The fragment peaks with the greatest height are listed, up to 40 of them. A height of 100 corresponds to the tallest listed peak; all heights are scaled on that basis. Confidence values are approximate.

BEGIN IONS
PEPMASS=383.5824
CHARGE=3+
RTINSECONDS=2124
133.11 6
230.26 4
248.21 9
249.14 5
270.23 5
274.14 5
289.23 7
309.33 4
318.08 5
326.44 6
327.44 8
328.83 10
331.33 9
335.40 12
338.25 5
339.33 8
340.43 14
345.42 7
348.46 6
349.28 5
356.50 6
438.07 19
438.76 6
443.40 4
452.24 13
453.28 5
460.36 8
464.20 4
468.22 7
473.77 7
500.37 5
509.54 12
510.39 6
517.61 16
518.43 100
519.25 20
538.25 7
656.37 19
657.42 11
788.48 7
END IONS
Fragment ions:
m/z 248.21: y2+ +PK(+4)
m/z 460.36: y4+ +VL
m/z 656.37: y6+ +PV
m/z 328.83: y6++
m/z 518.43: y9++ +C(cam)SK(+4)
m/z 274.14: b2+ +IC(cam)
m/z 345.42: b6++
m/z 788.48: b7+ +V
m/z 133.11: y1-H2O+
m/z 230.26: y2-H2O+
m/z 509.54: y9-H2O++
m/z 657.42: y6+ isotope
Call: IC(cam)SK(+4)PVVLPK(+4)
Est. probability: 98%
Modifications: carbamidomethylation on C2, a SILAC label on K4 and a SILAC label on K10; Molecular formula: C52H85[2H]8N13O13S; Mass error: +1.3 ppm; Backbone bonds with an ion: 6 of 9; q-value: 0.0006; Species: Homo sapiens; Measured neutral mass: 1147.725 Da; Order not fixed by the main ion series: S3-K4, P5-V6, P9-K10

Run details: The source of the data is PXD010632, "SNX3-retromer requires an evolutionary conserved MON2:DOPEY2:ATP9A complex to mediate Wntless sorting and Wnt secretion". The sample comes from Homo sapiens. Experimental condition: strain: RPE-1; material: cell lysate; extract: GFP nanotrap immunoprecipitation; silac channels: GFP (light), GFP-SNX3 (medium), GFP-SNX12 (heavy). For digestion, trypsin was used. Which instrument and fragmentation? LTQ Orbitrap Velos and CID. Fragment masses are of low resolution, good to about 0.5 m/z.